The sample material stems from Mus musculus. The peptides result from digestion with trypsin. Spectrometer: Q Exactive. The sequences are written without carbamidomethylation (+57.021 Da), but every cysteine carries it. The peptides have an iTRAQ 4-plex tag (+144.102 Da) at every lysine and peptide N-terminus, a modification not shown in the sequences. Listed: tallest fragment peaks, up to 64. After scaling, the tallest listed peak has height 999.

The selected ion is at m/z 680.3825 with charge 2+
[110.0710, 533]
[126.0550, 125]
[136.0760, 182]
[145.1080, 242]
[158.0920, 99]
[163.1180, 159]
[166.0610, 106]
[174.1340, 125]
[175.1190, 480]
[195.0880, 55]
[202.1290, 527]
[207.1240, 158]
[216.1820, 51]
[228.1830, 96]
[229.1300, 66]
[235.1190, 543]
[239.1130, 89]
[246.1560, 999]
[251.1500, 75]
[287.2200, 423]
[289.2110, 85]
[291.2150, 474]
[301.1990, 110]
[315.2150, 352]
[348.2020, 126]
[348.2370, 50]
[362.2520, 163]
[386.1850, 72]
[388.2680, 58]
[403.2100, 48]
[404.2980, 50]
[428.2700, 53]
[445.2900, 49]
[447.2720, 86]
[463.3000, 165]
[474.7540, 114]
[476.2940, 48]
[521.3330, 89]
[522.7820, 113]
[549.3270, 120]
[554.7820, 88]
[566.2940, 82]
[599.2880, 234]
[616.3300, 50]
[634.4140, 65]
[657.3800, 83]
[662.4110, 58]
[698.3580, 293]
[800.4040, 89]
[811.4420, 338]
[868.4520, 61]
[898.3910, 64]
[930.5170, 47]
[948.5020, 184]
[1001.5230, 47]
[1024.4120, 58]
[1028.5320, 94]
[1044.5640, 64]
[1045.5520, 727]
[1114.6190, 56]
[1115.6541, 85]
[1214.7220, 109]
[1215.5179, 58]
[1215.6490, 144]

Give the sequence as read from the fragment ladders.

The precursor appears at m/z 680.3825 with charge 2+; its neutral mass is 1358.750 Da.

y ladder (C-terminus first), start = water + proton (19.018):
y1 175.1190: +156.1012 = R
y2 246.1560: +71.0370 = A
y ion 599.2880: +353.1320 = a stretch of undetermined residues
y ion 698.3580: +99.0700 = V
y ion 811.4420: +113.0840 = L/I
y ion 948.5020: +137.0600 = H
y ion 1045.5520: +97.0500 = P
The gap from the last y ion to the whole peptide (MH+) is 314.21, which corresponds to a gap that fits A + V, or G + L/I, after taking off the terminal +144.10 (order open)

b fragments, read from the N-terminus, starting with one proton (1.007):
b1 202.1290: +201.1217 = G with the terminal +144.10
b2 315.2150: +113.0860 = L/I
b4 549.3270: +234.1120 = a gap that fits A + Y, or F + S, or H + P (order open)
b5 662.4110: +113.0840 = L/I
b ion 1114.6190: +452.2080 = a stretch of undetermined residues
MH+ - H2O - last b ion: 227.13 = a gap that fits A + R, or L/I + N, or Q + V (order open)

Reading, N- to C-terminus: GLPHLV(353.1320 Da)AR (unresolved stretches are given as masses). Mass does not tell L from I, so L stands for either.

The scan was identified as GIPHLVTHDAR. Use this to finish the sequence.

- THD: calculated 353.134, observed 353.1320
Its calculated mass is 1358.754 Da, and the precursor gives 1358.750.

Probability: 0.99
Identified fragments: 175.12 (y1+); 246.16 (y2+); 599.29 (y5+); 698.36 (y6+); 811.44 (y7+); 948.50 (y8+); 474.75 (y8++); 1045.55 (y9+); 202.13 (b1+); 315.22 (b2+); 549.33 (b4+); 662.41 (b5+); 1114.62 (b9+); 158.09 (y1-NH3+); 229.13 (y2-NH3+); 1028.53 (y9-NH3+); 174.13 (a1+); 287.22 (a2+); 521.33 (a4+); 634.41 (a5+); 207.12 (PH-CO internal); 235.12 (PH internal); 239.11 (TH internal); 251.15 (HL internal); 348.20 (IPH internal); 447.27 (PHLV internal); 110.07 (imm. H); 145.11 (whole tag)